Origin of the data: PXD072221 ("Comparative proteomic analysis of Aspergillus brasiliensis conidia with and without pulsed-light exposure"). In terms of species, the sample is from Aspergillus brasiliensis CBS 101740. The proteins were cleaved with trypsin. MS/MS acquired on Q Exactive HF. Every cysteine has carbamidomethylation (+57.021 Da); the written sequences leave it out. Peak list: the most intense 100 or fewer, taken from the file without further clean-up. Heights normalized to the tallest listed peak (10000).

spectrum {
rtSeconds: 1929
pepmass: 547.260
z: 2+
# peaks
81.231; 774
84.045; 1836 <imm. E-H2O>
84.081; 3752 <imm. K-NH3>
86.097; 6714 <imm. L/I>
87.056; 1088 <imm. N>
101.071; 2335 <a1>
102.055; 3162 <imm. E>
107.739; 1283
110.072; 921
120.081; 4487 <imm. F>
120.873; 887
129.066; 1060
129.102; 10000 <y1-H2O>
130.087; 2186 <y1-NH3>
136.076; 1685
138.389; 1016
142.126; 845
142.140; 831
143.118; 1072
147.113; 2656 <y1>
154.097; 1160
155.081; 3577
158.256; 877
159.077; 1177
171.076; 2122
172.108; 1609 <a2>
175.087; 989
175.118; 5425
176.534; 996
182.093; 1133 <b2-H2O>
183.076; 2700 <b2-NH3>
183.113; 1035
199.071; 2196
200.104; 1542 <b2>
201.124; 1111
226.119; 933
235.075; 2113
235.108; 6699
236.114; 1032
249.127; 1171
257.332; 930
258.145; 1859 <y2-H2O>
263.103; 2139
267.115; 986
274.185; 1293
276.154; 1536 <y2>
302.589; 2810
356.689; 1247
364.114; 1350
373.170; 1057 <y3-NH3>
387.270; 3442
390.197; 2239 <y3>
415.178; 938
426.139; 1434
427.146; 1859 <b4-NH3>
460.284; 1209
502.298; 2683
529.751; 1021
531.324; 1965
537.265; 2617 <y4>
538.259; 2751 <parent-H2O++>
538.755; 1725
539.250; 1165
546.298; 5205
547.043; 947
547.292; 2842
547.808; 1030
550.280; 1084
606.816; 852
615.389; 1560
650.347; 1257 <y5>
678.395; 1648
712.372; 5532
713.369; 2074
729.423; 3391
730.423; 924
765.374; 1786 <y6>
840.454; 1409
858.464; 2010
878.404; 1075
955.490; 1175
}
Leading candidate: QAEDLFNEK (0.99)
Calculated mass: 1092.5088 Da | Matched intensity: 38% | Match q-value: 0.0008 | Species: Aspergillus brasiliensis | Observed mass: 1092.505 Da
Looks chimeric with: M[+15.9949]SENLDIVR [z=2] - y1 175.118, b2 235.075, y2 274.185, b3 364.114, y3 387.270, y4 502.298, y6 729.423, y7 858.464